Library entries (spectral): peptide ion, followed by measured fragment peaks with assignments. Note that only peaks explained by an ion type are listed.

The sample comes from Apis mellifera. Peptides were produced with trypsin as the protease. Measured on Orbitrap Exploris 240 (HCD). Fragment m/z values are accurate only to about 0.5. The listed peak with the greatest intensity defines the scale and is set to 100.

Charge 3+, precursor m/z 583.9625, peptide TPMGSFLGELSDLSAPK
147.17: 36 [y1]; 171.20: 32 [a2]; 199.27: 53 [b2]; 226.17: 40 [y2-18];
244.20: 100 [y2]; 312.24: 29 [b3-18]; 315.24: 34 [y3]; 402.28: 32 [y4];
630.44: 34 [y6]; 717.39: 42 [y7]
How sure: 99%

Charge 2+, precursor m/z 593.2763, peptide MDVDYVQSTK
129.13: 55 [y1-18]; 136.11: 100 [imm. Y]; 147.25: 40 [y1]; 219.15: 41 [a2];
247.14: 73 [b2]; 328.21: 24 [b3-18]; 335.25: 45 [y3]; 445.30: 24 [y4-18];
463.30: 34 [y4]; 562.36: 25 [y5]; 725.51: 28 [y6]; 840.42: 26 [y7]
How sure: 99%